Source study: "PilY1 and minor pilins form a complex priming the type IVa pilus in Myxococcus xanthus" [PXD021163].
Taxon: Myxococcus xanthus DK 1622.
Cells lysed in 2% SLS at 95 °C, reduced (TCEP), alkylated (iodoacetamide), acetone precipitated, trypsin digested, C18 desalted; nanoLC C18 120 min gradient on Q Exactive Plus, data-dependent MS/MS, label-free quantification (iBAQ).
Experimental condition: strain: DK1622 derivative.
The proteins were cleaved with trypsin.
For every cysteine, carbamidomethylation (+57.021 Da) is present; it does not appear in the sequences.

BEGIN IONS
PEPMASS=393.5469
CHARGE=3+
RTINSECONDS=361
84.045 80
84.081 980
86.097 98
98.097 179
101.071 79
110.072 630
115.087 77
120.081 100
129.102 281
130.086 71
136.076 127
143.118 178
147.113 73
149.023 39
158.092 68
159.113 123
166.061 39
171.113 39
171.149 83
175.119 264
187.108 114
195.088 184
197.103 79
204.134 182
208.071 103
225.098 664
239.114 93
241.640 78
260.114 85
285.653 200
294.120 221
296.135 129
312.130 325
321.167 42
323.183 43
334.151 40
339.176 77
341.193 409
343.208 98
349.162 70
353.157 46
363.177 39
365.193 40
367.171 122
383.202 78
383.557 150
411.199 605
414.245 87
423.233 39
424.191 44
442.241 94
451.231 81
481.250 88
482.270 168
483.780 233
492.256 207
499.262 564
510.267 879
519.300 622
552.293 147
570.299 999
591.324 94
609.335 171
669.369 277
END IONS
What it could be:
#1 SHSVVVAGTHGK, very high
Modifications: none
Calculated monoisotopic mass: 1177.6204 Da
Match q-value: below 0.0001
Taxon: Myxococcus xanthus
Precursor neutral mass: 1177.619 Da
Stretches of unproven order: S1-H2
Assigned peaks:
- y(1), 147.113
- y(2), 204.134
- y(3), 341.193
- y(4), 442.241
- y(5), 499.262
- y(6), 570.299
- y(6)²⁺, 285.653
- y(7), 669.369
- b(2), 225.098
- b(3), 312.130
- b(4), 411.199
- b(5), 510.267
- b(6), 609.335
- y(1)-H2O, 129.102
- y(1)-NH3, 130.086
- y(2)-NH3, 187.108
- y(3)-H2O, 323.183
- y(5)-H2O, 481.250
- y(6)-H2O, 552.293
- b(3)-H2O, 294.120
- b(5)-H2O, 492.256
- b(6)-H2O, 591.324
- a(2), 197.103
- a(4), 383.202
- a(5), 482.270
- int VA-CO, 143.118
- int VA, 171.113
- int HG, 195.088
- int TH, 239.114
- int GTH, 296.135
- int GTHG, 353.157
- int AGTH, 367.171
- int HSVV, 423.233
- immonium K-NH3, 84.081
- immonium H, 110.072